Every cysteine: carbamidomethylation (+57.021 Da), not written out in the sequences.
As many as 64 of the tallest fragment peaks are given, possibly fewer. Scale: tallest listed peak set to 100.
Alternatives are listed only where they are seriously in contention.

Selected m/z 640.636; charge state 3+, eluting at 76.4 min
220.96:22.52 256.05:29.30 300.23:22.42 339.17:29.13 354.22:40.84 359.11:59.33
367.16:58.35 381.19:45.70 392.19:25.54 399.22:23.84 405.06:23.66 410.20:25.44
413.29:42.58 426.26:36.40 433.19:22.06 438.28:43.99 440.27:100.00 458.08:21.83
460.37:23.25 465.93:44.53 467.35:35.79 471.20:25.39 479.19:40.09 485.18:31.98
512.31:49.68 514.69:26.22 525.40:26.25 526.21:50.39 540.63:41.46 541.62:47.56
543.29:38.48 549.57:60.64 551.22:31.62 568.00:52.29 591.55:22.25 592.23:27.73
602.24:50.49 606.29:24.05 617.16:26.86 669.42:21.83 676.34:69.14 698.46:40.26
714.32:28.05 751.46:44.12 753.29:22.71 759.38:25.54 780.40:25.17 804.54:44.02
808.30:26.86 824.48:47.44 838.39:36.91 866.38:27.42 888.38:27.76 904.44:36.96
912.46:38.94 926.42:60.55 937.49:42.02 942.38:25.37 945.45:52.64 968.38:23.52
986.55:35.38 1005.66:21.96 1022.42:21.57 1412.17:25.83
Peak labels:
440.27 → y3 +HQR
220.96 → y3^2+
669.42 → y5 +ND
945.45 → y7 +FE
541.62 → y8^2+ +H
698.46 → y11^2+ +ILS
438.28 → b4
525.40 → b5 +S
751.46 → b7 +IL
838.39 → b8 +S
780.40 → y6-H2O
410.20 → a4
Putative peptide: HGNESILSHFENDHQR
Assignment confidence: 99%
Could also be: -
Modifications: none
Chemical formula: C80H118N28O28
Share of listed intensity explained: 21%
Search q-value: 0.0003
Neutral mass: 1918.886 Da

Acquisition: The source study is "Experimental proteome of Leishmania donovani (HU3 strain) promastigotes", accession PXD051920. Organism: Leishmania donovani. Recorded for this sample: strain: HU3; material: promastigote cells; time: mid-logarithmic growth phase; medium: RPMI with 10% fetal bovine serum and hemin. The proteins underwent trypsin digestion. Instrument: LTQ Orbitrap Velos. Fragment masses are of low resolution, good to about 0.5 m/z.